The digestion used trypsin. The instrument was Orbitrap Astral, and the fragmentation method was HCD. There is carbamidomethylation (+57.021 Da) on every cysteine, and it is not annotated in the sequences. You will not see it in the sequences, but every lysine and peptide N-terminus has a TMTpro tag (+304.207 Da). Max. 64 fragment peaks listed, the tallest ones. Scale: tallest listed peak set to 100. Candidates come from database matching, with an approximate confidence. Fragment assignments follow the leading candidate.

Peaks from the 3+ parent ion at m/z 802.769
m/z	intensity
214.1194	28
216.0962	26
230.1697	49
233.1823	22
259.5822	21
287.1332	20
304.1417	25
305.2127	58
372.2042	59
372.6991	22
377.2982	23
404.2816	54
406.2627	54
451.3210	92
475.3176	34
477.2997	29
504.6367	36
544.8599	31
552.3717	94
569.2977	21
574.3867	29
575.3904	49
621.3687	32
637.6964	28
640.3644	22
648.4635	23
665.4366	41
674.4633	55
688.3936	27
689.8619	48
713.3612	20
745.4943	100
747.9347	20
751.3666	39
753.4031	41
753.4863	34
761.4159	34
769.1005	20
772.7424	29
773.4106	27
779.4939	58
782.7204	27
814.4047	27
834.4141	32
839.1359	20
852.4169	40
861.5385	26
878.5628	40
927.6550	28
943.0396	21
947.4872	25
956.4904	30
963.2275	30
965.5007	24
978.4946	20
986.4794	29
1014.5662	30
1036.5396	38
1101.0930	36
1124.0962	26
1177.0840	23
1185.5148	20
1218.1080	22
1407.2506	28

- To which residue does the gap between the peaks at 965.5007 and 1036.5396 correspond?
  The separation is 71.0389, consistent with alanine (A) at residue mass 71.0371.

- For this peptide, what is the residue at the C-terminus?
  Lysine, i.e. K.

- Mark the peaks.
  287.1332  int(ANT)
305.2127  tag ion
406.2627  b1+
451.3210  y1+
477.2997  b2+
552.3717  y2+
751.3666  b4+
779.4939  y4+
834.4141  b5-H2O+
852.4169  b5+
861.5385  y5-NH3+
878.5628  y5+
947.4872  b6-H2O+
956.4904  y14-H2O++
965.5007  b6+
1036.5396  b7+

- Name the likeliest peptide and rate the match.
  TANCTLANTNYVNITK
Est. probability: 99%
Also possible: -